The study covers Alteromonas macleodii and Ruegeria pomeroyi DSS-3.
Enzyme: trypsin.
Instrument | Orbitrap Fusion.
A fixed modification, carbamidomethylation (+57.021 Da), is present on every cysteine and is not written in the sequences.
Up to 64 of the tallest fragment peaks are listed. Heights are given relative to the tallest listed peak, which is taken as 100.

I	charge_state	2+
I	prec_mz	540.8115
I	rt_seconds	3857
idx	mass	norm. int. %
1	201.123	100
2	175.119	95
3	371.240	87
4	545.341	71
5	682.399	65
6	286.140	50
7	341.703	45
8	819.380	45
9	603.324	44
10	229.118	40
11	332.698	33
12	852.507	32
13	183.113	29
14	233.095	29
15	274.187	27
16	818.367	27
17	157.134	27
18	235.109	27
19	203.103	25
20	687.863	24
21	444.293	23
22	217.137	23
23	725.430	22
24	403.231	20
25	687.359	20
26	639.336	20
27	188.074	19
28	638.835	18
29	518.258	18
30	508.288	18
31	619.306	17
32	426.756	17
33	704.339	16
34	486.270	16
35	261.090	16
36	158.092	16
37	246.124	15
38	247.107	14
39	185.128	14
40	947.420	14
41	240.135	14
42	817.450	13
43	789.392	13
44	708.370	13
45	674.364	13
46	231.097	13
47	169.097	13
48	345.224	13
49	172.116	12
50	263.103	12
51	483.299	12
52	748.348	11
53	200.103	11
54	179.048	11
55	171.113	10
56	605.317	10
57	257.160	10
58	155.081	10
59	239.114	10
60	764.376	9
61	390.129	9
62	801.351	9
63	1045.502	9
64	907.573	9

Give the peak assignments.
y1 +R 175.119 | y2 +V 274.187 | y3 +A 345.224 | y4 +V 444.293 | y5 +T 545.341 | y6 +H 682.399 | y6^2 341.703 | y8 +GL 852.507 | y8^2 426.756 | y9^2 +L 483.299 | b2 +DL 229.118 | b3 +G 286.140 | y1-17 158.092 | y2-17 257.160 | y6-18^2 332.698 | a2 201.123 | internal LG 171.113 | internal HT 239.114

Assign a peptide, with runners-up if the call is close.
DLGLHTVAVR
Reliability: 0.99
Further peaks fit a co-eluting peptide: DFAESELDR, charge 2, m/z 541.24; its peaks: b2 263.103 | y3 403.231 | y5 619.306 | y6 748.348 | y7 819.380